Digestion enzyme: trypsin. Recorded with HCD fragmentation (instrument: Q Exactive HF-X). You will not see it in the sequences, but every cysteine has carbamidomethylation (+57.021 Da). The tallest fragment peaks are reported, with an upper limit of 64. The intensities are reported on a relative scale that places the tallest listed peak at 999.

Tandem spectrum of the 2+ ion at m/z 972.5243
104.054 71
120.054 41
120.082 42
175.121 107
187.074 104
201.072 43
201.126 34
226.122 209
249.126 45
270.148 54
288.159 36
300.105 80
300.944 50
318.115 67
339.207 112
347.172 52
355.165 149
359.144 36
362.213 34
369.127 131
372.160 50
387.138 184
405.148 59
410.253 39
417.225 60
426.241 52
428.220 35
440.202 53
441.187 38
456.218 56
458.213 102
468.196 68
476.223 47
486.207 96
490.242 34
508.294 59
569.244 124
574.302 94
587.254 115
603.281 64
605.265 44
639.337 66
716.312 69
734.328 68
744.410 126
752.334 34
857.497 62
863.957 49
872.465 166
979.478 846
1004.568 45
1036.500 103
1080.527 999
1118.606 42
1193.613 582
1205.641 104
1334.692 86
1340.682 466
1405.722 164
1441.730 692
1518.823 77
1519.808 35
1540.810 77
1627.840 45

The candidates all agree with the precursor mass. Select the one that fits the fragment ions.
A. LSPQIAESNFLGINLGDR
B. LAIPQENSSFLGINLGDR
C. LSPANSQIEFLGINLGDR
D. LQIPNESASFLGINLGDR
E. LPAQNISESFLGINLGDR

Choose A, LSPQIAESNFLGINLGDR.

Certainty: confident
Assigned peaks: 120.08 = imm(F), 175.12 = y1, 201.13 = b2, 347.17 = y3, 426.24 = b4, 574.30 = y5, 744.41 = y7, 857.50 = y8, 863.96 = y16-NH3^2, 872.47 = y16^2, 1004.57 = y9, 1118.61 = y10, 1205.64 = y11, 1334.69 = y12, 1405.72 = y13, 1518.82 = y14
Apparently also in the isolation window: EGMSVTFITPNEMGYLR, charge 2, m/z 972.97; its peaks: 187.07 = b2, 318.12 = b3, 405.15 = b4, 508.29 = y4, 605.27 = b6, 639.34 = y5, 752.33 = b7, 979.48 = y8, 1080.53 = y9, 1193.61 = y10, 1340.68 = y11, 1441.73 = y12, 1540.81 = y13, 1627.84 = y14